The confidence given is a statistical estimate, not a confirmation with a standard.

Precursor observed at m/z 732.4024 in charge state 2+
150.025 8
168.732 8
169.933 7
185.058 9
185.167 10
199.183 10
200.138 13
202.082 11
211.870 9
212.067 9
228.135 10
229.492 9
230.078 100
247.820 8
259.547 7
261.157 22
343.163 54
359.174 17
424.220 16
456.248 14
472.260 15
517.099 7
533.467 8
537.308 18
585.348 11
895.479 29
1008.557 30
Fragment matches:
261.16,y2
424.22,y3
537.31,y4
895.48,y7
1008.56,y8
230.08,b2
343.16,b3
456.25,b4
212.07,b2-H2O
202.08,a2
200.14,int. NL-CO
228.14,int. NL
359.17,int. IMN
472.26,int. LIMN
Match: DNLLIMNILYNK
Confidence: secure
Modified residues: none; Molecular formula: C66H110N16O19S; Calculated mass: 1462.7854 Da; Error: +3.3 ppm; Backbone bonds with an ion: 7 of 11; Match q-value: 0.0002

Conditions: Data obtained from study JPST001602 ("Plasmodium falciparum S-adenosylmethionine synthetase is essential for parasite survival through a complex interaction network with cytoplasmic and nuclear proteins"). Sample details: organism: Plasmodium falciparum; strain: NF54; extract: streptavidin pull-down of biotinylated proteins; method: nanoLC-MS/MS Orbitrap Exploris 480 DDA positive mode. Proteins were subjected to digestion with trypsin. Fragmentation: HCD.